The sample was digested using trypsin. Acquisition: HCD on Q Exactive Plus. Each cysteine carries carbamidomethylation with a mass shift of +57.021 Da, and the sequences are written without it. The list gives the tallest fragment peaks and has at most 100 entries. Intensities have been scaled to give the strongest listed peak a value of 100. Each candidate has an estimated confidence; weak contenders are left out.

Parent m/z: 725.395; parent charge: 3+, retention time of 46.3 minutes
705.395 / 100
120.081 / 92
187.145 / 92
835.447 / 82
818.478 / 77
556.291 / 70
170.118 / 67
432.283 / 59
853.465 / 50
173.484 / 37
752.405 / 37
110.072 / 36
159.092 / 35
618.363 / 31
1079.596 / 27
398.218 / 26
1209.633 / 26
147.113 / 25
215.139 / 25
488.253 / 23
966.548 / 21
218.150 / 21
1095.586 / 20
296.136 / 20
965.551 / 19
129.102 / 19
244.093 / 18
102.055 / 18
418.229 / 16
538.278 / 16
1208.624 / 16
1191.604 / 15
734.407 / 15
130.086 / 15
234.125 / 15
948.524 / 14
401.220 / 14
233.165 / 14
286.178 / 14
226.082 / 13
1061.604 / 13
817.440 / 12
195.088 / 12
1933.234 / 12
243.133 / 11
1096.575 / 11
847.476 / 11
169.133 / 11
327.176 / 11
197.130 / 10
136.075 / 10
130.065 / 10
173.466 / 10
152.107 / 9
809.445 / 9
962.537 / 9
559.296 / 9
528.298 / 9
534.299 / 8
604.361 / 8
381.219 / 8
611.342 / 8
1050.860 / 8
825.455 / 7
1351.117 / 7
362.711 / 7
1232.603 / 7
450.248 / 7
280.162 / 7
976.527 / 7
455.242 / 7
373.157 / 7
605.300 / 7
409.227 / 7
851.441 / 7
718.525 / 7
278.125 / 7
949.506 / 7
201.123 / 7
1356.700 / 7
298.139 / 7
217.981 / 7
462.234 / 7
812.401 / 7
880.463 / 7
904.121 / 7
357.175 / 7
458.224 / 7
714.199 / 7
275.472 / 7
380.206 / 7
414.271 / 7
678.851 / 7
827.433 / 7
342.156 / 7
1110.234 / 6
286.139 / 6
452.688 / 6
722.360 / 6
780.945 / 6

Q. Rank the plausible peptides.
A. LFHGTPVTIENFLSWK[hydroxyisobutyryl]AK
How sure: high

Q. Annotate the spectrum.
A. [(147.113, "y1"), (218.150, "y2"), (432.283, "y3"), (618.363, "y4"), (705.395, "y5"), (818.478, "y6"), (965.551, "y7"), (1079.596, "y8"), (1208.624, "y9"), (398.218, "b3"), (455.242, "b4"), (556.291, "b5"), (327.176, "b6^2"), (752.405, "b7"), (853.465, "b8"), (966.548, "b9"), (1095.586, "b10"), (1209.633, "b11"), (1356.700, "b12"), (678.851, "b12^2"), (129.102, "y1-H2O"), (130.086, "y1-NH3"), (201.123, "y2-NH3"), (414.271, "y3-H2O"), (880.463, "y15-NH3^2"), (380.206, "b3-H2O"), (538.278, "b5-H2O"), (734.407, "b7-H2O"), (835.447, "b8-H2O"), (418.229, "b8-H2O^2"), (948.524, "b9-H2O"), (1191.604, "b11-H2O"), (233.165, "a2"), (528.298, "a5"), (169.133, "int(PV-CO)"), (187.145, "int(TI-CO)"), (195.088, "int(HG)"), (197.130, "int(PV)"), (215.139, "int(TI)"), (226.082, "int(EN-H2O)"), (243.133, "int(IE)"), (244.093, "int(EN)"), (278.125, "int(HGT-H2O)"), (286.178, "int(K[hydroxyisobutyryl]A)"), (296.136, "int(HGT)"), (342.156, "int(FHG)"), (357.175, "int(IEN)"), (401.220, "int(WK[hydroxyisobutyryl])"), (458.224, "int(TIEN)"), (462.234, "int(NFLS)"), (488.253, "int(SWK[hydroxyisobutyryl])"), (102.055, "Imm-E"), (110.072, "Imm-H"), (120.081, "Imm-F"), (159.092, "Imm-W")]

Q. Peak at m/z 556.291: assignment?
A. The annotation at m/z 556.291 is b5, which stands for the first 5 residues (LFHGT), charge 1+.

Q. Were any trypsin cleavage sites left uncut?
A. Missed sites: 0.

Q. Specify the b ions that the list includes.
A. b3, b4, b5, b6, b7, b8, b9, b10, b11 and b12.

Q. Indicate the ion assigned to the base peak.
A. mz=705.395; ion=y5; description=the last 5 residues (SWKAK), charge 1+